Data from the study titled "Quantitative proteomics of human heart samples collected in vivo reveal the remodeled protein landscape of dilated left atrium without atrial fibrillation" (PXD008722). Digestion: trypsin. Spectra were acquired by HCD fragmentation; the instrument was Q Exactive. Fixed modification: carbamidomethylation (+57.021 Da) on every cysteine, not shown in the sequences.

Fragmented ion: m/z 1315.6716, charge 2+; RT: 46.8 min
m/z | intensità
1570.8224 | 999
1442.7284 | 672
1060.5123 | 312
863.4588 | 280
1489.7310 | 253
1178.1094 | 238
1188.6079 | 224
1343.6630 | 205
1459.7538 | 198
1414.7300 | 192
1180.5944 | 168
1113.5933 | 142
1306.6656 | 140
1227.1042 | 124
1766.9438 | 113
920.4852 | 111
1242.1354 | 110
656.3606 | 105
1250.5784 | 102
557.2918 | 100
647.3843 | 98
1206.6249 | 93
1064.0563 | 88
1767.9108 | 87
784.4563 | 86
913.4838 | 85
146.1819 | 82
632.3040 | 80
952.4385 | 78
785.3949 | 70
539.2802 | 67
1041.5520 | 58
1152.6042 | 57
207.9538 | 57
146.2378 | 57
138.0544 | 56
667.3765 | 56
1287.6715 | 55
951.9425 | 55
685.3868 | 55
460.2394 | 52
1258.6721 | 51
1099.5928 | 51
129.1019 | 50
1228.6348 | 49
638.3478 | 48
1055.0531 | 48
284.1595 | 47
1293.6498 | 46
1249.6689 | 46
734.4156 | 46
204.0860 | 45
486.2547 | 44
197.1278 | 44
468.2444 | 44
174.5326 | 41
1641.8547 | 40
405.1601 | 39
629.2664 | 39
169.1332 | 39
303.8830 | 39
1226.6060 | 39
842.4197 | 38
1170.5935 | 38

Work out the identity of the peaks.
{"y4": 405.1601, "y11": 1060.5123, "y12": 1188.6079, "y13": 1287.6715, "b5": 647.3843, "b6": 734.4156, "b7": 863.4588, "b8": 920.4852, "b10": 1180.5944, "b11": 1343.6630, "b12": 1442.7284, "b13": 1570.8224, "b15": 1766.9438, "b19++": 1064.0563, "b20++": 1113.5933, "b21++": 1178.1094, "b22++": 1206.6249, "b23++": 1242.1354, "y12-H2O": 1170.5935, "b19-H2O++": 1055.0531, "a10": 1152.6042, "a12": 1414.7300, "precursor-H2O++": 1306.6656, "internal PV-CO": 169.1332, "internal PV": 197.1278, "internal PVS": 284.1595, "internal PVSTT": 486.2547, "internal PVSTTA": 557.2918}

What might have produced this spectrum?
LRTYLSEGPYYVKPVSTTAVEGAE
Reliability: 99%

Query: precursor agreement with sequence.
Compared with the calculated m/z (1315.6711), the error amounts to +0.4 ppm.

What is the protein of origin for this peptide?
26S proteasome non-ATPase regulatory subunit 5 (PSMD5, Q16401), residues 481 to 504.

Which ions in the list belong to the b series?
b5, b6, b7, b8, b10, b11, b12, b13, b15, b19, b20, b21, b22 and b23.